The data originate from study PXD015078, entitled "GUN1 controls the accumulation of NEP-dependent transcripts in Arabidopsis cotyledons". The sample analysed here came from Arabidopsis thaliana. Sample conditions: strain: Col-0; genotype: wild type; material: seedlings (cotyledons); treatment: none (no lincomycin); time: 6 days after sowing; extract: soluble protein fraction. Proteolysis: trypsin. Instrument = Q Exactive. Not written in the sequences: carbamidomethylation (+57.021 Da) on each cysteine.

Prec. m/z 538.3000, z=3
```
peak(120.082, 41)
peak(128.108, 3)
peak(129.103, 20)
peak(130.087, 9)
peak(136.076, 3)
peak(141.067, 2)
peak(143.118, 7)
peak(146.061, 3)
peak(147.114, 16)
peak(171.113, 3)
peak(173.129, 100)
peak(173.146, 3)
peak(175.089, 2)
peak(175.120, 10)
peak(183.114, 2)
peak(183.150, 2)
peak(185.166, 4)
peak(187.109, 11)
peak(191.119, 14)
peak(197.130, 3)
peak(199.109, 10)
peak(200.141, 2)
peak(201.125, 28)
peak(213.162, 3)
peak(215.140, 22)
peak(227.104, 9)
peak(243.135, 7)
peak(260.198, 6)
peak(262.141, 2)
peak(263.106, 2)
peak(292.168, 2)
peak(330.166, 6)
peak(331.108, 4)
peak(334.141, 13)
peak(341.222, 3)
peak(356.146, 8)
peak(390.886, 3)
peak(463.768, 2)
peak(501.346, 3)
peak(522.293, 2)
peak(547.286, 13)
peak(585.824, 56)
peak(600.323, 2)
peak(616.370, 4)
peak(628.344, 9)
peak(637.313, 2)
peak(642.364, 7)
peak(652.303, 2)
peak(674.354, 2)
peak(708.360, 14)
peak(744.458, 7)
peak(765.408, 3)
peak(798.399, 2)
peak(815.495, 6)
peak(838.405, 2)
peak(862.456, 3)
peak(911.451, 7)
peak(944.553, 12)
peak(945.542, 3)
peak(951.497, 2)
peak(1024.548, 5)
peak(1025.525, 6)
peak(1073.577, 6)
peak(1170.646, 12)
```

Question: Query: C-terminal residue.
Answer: Lysine, i.e. K.

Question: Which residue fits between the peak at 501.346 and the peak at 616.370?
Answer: They sit 115.024 apart, and that matches aspartate (D) (residue mass 115.027).

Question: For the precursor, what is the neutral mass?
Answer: Neutral mass: 1611.878 Da; formula: (m/z − 1.00728) × 3.

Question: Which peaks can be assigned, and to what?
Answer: 173.129 a2, 585.824 y10++, 201.125 b2, 215.140 int(LE-CO), 129.103 y1-H2O, 147.114 y1, 944.553 y8, 1170.646 y10, 199.109 int(PE-CO), 227.104 int(PE), 130.087 y1-NH3, 356.146 int(PEE), 642.364 y11++, 243.135 int(LE), 744.458 y6, 815.495 y7, 260.198 y2, 1073.577 y9, 330.166 b3, 616.370 y5, 501.346 y4, 463.768 y8-H2O++, 798.399 b7, 200.141 int(AK), 183.114 b2-H2O, 522.293 b5-H2O

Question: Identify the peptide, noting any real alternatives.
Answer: {"SLELPEEAKDQLLK": "confident, 99%"}

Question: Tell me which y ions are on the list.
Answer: y1, y2, y4, y5, y6, y7, y8, y9, y10 and y11.

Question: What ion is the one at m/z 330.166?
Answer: Assignment for m/z 330.166: b3, i.e. the first 3 residues (SLE), charge 1+.

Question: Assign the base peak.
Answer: m/z 173.129 corresponds to a2, i.e. the first 2 residues (SL), charge 1+, minus CO.

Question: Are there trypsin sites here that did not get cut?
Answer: Total missed: 1 (after K9).